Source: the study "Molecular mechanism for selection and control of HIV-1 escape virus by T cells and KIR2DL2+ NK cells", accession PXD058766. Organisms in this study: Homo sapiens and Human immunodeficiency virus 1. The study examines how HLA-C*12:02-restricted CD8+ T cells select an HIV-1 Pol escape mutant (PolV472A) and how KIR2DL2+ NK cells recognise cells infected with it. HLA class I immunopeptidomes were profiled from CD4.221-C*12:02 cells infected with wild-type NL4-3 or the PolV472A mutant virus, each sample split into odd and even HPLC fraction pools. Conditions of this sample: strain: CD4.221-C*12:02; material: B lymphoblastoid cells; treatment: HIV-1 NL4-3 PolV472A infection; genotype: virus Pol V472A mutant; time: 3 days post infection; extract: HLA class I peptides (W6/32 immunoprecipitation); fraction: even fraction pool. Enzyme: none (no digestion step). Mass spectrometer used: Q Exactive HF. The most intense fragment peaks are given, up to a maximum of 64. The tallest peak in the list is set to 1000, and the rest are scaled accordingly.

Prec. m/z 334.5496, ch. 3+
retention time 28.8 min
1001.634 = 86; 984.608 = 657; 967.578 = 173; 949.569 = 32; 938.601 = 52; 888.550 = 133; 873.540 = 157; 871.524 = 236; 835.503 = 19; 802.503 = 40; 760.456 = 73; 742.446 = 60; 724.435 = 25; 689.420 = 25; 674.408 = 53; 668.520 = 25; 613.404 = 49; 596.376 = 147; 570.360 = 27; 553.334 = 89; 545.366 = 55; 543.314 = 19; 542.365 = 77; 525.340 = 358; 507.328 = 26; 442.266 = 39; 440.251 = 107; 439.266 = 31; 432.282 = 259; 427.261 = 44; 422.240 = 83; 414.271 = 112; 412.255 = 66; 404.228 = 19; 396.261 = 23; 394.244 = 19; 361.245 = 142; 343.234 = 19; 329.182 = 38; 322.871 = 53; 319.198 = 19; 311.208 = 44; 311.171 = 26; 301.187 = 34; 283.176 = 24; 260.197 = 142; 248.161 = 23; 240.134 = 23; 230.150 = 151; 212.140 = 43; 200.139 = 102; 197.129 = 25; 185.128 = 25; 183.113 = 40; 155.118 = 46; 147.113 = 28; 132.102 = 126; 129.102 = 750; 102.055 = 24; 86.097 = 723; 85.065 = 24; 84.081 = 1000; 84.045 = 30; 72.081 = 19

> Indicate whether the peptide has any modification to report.
No, none to report.

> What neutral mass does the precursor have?
That works out to 1000.627 Da: (m/z − 1.00728) × 3.

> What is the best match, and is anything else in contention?
KAKELATKL
Match confidence: 99%

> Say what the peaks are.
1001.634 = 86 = prec; 984.608 = 657 = none; 967.578 = 173 = none; 949.569 = 32 = none; 938.601 = 52 = none; 888.550 = 133 = none; 873.540 = 157 = y8; 871.524 = 236 = none; 835.503 = 19 = none; 802.503 = 40 = y7; 760.456 = 73 = none; 742.446 = 60 = b7; 724.435 = 25 = b7-H2O; 689.420 = 25 = none; 674.408 = 53 = y6; 668.520 = 25 = none; 613.404 = 49 = none; 596.376 = 147 = none; 570.360 = 27 = b5; 553.334 = 89 = b5-NH3; 545.366 = 55 = y5; 543.314 = 19 = none; 542.365 = 77 = a5; 525.340 = 358 = none; 507.328 = 26 = none; 442.266 = 39 = int AKEL; 440.251 = 107 = b4-NH3; 439.266 = 31 = b4-H2O; 432.282 = 259 = y4; 427.261 = 44 = b8-NH3++; 422.240 = 83 = none; 414.271 = 112 = y4-H2O; 412.255 = 66 = none; 404.228 = 19 = none; 396.261 = 23 = none; 394.244 = 19 = none; 361.245 = 142 = y3; 343.234 = 19 = y3-H2O; 329.182 = 38 = int AKE; 322.871 = 53 = none; 319.198 = 19 = none; 311.208 = 44 = b3-NH3; 311.171 = 26 = int AKE-H2O; 301.187 = 34 = int ATK; 283.176 = 24 = int ATK-H2O; 260.197 = 142 = y2; 248.161 = 23 = none; 240.134 = 23 = none; 230.150 = 151 = none; 212.140 = 43 = none; 200.139 = 102 = b2; 197.129 = 25 = none; 185.128 = 25 = none; 183.113 = 40 = b2-NH3; 155.118 = 46 = none; 147.113 = 28 = none; 132.102 = 126 = y1; 129.102 = 750 = none; 102.055 = 24 = E immonium; 86.097 = 723 = L/I immonium; 85.065 = 24 = none; 84.081 = 1000 = K-NH3 immonium; 84.045 = 30 = E-H2O immonium; 72.081 = 19 = none

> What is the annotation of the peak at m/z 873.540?
mz=873.540; ion=y8; description=the last 8 residues (AKELATKL), charge 1+

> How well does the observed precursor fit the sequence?
The calculated m/z comes out at 334.5500, for an error of -1.1 ppm.

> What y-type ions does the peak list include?
y1, y2, y3, y4, y5, y6, y7 and y8.